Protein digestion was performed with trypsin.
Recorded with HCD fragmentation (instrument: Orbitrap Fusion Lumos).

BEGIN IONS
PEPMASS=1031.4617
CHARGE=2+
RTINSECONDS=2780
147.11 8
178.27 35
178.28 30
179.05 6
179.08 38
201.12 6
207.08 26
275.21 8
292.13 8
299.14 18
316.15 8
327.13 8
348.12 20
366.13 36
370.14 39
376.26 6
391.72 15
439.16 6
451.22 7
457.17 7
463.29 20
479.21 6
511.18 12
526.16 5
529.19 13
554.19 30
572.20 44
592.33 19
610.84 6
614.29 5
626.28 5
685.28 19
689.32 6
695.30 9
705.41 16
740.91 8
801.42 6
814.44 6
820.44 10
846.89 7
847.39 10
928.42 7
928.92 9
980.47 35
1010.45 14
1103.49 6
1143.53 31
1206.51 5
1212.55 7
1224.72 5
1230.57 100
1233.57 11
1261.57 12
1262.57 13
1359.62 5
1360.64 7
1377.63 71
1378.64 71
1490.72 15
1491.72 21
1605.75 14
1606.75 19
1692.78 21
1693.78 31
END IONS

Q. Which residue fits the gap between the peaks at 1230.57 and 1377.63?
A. The residue mass of phenylalanine (F) is 147.07, which matches the gap of 147.06.

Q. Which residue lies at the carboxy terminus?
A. Lysine (K).

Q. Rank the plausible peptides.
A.
  [Carbamyl]-YYSDLFSYC[Carbamidomethyl]DIESTKK: strong, 90%

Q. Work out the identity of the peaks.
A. 1230.57 is y10, 1378.64 is y11 M+1, 1377.63 is y11, 572.20 is b4, 370.14 is b2, 179.08 is a1, 366.13 is YSD internal, 980.47 is y8, 1143.53 is y9, 1693.78 is y14 M+1, 554.19 is b4-H2O, 207.08 is b1, 1692.78 is y14, 1491.72 is y12 M+1, 348.12 is YSD-H2O internal, 463.29 is y4, 592.33 is y5, 1606.75 is y13 M+1, 685.28 is b5, 705.41 is y6, 1490.72 is y12, 1605.75 is y13, 847.39 is y14²⁺ M+1, 820.44 is y7, 928.92 is y15²⁺ M+1, 275.21 is y2, 316.15 is SDL internal, 147.11 is y1, 928.42 is y15²⁺, 846.89 is y14²⁺, 1212.55 is y10-H2O, 457.17 is b3, 479.21 is YSDL internal, 439.16 is b3-H2O, 689.32 is y11²⁺, 376.26 is y3, 1359.62 is y11-H2O, 526.16 is SYC[Carbamidomethyl]D internal

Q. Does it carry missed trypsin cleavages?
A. Number missed: 1, directly after K15.

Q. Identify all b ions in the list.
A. b1, b2, b3, b4 and b5.